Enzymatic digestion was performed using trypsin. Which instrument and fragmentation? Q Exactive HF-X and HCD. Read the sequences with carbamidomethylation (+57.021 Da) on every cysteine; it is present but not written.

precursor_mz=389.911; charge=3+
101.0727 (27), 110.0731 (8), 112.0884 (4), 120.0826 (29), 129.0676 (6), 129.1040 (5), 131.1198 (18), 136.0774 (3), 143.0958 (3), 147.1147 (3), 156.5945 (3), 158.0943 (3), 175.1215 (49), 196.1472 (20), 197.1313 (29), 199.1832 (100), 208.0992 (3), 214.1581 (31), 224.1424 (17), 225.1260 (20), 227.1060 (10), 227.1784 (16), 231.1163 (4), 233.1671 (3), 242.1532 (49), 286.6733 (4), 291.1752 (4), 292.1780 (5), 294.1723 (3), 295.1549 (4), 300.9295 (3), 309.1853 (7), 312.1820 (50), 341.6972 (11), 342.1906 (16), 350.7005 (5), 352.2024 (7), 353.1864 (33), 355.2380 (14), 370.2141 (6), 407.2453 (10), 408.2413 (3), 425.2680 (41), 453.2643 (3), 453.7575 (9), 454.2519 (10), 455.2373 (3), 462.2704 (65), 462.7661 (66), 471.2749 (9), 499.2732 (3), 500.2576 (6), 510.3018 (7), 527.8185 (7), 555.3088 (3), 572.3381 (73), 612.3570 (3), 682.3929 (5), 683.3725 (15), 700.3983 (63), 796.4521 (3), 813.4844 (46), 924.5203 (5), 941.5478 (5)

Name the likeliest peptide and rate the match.
#1 IIQLQFLHR, 99%

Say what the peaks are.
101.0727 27 imm Q
110.0731 8 imm H
112.0884 4 imm R-NH3
120.0826 29 imm F
129.0676 6 ?
129.1040 5 ?
131.1198 18 ?
136.0774 3 ?
143.0958 3 ?
147.1147 3 ?
156.5945 3 y2 2+
158.0943 3 y1-NH3
175.1215 49 y1
196.1472 20 ?
197.1313 29 ?
199.1832 100 a2
208.0992 3 ?
214.1581 31 int. IQ-CO
224.1424 17 ?
225.1260 20 ?
227.1060 10 ?
227.1784 16 b2
231.1163 4 ?
233.1671 3 ?
242.1532 49 int. IQ
286.6733 4 y4 2+
291.1752 4 ?
292.1780 5 ?
294.1723 3 y2-H2O
295.1549 4 y2-NH3
300.9295 3 ?
309.1853 7 ?
312.1820 50 y2
341.6972 11 ?
342.1906 16 y5-NH3 2+
350.7005 5 y5 2+
352.2024 7 ?
353.1864 33 ?
355.2380 14 b3
370.2141 6 int. QLQ
407.2453 10 y6 2+
408.2413 3 y3-NH3
425.2680 41 y3
453.2643 3 ?
453.7575 9 ?
454.2519 10 ?
455.2373 3 ?
462.2704 65 ?
462.7661 66 y7-NH3 2+
471.2749 9 y7 2+
499.2732 3 ?
500.2576 6 ?
510.3018 7 ?
527.8185 7 y8 2+
555.3088 3 y4-NH3
572.3381 73 y4
612.3570 3 ?
682.3929 5 ?
683.3725 15 y5-NH3
700.3983 63 y5
796.4521 3 y6-NH3
813.4844 46 y6
924.5203 5 y7-NH3
941.5478 5 y7

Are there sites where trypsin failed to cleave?
None.